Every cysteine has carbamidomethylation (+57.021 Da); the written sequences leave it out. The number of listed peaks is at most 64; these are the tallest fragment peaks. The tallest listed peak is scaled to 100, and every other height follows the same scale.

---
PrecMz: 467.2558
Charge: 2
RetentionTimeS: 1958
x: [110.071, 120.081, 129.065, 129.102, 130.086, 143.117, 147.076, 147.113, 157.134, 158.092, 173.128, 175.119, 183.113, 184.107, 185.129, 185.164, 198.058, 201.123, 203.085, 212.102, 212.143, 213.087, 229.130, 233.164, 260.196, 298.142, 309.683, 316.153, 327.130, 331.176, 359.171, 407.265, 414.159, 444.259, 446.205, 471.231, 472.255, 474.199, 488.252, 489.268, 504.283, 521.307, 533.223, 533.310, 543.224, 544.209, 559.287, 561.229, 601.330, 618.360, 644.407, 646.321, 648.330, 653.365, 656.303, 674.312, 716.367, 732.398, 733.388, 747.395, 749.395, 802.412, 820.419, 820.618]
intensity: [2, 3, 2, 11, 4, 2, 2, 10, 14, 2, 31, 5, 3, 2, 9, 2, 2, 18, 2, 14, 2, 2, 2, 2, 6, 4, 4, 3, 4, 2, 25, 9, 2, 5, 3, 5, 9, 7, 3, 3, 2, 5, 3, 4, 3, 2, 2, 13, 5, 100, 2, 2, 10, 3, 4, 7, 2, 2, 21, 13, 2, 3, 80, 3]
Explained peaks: y1 +K 147.113 | y2 +I 260.196 | y3 +F 407.265 | y4 +N 521.307 | y5 +P 618.360 | y5(2+) 309.683 | y6 +D 733.388 | y7 +S 820.419 | b2 +IS 201.123 | b3 +D 316.153 | b6 +PNF 674.312 | y1-H2O 129.102 | y1-NH3 130.086 | y4-NH3 504.283 | y5-NH3 601.330 | y7-H2O 802.412 | b2-H2O 183.113 | b3-H2O 298.142 | b6-H2O 656.303 | a2 173.128 | a6 646.321 | int. PN-CO 184.107 | int. PN 212.102 | int. DP 213.087 | int. DPN 327.130 | int. PNF 359.171 | int. SDPN 414.159 | int. PNFI 472.255 | int. DPNF 474.199 | Imm-F 120.081
Ranked matches:
- ISDPNFIK	99%
Mods: none; Theoretical neutral mass: 932.4967 Da; Precursor error: +0.3 ppm; Share of listed intensity explained: 75%; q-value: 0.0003; Protein match: Phosphatidylinositol 4-kinase type 2-alpha (Pi4k2a, Q2TBE6); Observed mass: 932.497 Da

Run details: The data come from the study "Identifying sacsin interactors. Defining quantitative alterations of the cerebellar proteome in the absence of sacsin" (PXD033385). Organisms in this study: Homo sapiens and Mus musculus. Conditions of this sample: strain: C57BL/6; material: cerebellum; genotype: wild type; extract: whole tissue lysate (8 M urea); method: Orbitrap Exploris 480. Digestion: trypsin. The peptide ions were fragmented by HCD.